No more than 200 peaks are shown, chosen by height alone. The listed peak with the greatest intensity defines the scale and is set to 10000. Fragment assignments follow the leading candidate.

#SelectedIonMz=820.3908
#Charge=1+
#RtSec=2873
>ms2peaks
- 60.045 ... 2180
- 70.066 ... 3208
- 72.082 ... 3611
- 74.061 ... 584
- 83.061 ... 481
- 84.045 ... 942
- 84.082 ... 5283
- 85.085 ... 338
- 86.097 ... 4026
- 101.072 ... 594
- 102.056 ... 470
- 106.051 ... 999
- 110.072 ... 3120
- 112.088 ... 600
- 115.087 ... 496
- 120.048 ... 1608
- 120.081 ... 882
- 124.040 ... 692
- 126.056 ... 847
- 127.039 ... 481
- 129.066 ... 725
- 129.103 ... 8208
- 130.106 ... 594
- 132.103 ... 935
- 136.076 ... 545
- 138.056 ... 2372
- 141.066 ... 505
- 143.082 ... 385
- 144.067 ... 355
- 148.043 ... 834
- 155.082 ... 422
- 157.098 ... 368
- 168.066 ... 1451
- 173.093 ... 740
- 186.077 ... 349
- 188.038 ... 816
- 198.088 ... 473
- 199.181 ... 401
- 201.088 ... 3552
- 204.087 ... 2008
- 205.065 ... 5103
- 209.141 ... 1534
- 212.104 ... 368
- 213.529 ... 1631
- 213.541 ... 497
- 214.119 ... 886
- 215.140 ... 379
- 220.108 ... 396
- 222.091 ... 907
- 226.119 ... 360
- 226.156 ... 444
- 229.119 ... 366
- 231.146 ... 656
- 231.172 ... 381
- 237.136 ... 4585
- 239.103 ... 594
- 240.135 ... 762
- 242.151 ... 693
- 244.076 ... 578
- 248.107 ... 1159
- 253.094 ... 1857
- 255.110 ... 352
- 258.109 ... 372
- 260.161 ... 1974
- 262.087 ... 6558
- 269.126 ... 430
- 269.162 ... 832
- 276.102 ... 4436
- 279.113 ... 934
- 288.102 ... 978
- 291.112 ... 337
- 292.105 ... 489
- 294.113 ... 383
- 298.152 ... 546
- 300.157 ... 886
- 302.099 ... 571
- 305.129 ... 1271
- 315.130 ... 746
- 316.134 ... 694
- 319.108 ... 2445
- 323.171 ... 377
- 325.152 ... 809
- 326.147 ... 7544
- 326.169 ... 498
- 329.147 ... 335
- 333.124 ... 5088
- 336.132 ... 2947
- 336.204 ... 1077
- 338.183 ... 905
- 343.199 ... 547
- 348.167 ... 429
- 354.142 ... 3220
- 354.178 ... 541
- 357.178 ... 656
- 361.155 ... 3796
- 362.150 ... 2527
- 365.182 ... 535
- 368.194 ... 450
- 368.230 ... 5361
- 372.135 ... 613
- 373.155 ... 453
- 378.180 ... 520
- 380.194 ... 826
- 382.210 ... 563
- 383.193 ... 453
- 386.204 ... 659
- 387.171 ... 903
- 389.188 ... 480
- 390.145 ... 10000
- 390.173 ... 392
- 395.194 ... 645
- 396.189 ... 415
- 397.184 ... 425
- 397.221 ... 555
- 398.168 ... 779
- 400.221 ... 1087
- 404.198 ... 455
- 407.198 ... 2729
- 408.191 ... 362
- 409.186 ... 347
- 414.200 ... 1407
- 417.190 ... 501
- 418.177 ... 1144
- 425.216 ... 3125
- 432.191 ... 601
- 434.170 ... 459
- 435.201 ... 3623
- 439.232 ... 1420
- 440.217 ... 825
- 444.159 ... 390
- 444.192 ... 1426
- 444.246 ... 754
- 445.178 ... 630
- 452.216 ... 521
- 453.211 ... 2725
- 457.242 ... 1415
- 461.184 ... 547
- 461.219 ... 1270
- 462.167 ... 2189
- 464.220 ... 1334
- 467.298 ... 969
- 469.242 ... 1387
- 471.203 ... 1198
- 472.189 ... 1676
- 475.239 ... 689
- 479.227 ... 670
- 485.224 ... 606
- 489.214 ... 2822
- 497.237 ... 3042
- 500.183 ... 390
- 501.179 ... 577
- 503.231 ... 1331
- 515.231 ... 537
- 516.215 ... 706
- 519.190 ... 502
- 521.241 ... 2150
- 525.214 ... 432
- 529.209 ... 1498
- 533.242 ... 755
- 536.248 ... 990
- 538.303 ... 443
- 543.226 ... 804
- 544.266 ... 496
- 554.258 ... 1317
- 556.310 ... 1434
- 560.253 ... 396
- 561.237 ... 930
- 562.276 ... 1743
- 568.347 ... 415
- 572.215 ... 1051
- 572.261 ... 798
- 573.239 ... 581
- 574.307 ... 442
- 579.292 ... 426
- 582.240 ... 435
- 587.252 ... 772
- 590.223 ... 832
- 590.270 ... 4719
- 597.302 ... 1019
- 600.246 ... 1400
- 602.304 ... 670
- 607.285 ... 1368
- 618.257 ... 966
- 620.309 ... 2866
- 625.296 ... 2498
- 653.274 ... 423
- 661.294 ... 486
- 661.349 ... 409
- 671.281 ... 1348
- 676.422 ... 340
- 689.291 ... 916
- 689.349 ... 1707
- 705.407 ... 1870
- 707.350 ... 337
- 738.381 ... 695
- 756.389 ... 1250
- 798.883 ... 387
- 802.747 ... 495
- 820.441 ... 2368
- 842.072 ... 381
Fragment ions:
ion	m/z
y1	132.103
y3	260.161
y4	407.198
y5	464.220
y6	521.241
y7	620.309
b2	201.088
b3	300.157
b4	357.178
b5	414.200
b6	561.237
b7	618.257
b8	689.291
y3-H2O	242.151
y4-CH4SO	343.199
y4-H2O	389.188
y5-CH4SO	400.221
y6-CH4SO	457.242
y7-CH4SO	556.310
b5-H2O	396.189
b6-CH4SO	497.237
b6-H2O	543.226
b7-CH4SO	554.258
b7-H2O	600.246
b8-CH4SO	625.296
b8-H2O	671.281
a2	173.093
a5	386.204
a6	533.242
p-CH4SO	756.389
imm. V	72.082
imm. E-H2O	84.045
imm. L/I	86.097
imm. E	102.056
Plausible peptides:
- AEVGGM(+15.99)GAL (99%)
Modified residues: oxidation on M6
Molecular formula: C33H57N9O13S
Theoretical neutral mass: 819.3797 Da
Bonds covered: 7 of 8
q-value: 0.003
Taxon: Homo sapiens
Observed mass: 819.384 Da

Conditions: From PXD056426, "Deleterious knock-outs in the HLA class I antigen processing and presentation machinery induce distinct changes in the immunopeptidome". Biological source: Homo sapiens. Conditions of this sample: strain: HAP1; material: cultured cells; extract: HLA class I immunopeptides (W6/32 immunoprecipitation). Take into account that no protease digestion was applied to these peptides. These are HCD spectra acquired on Q Exactive HF.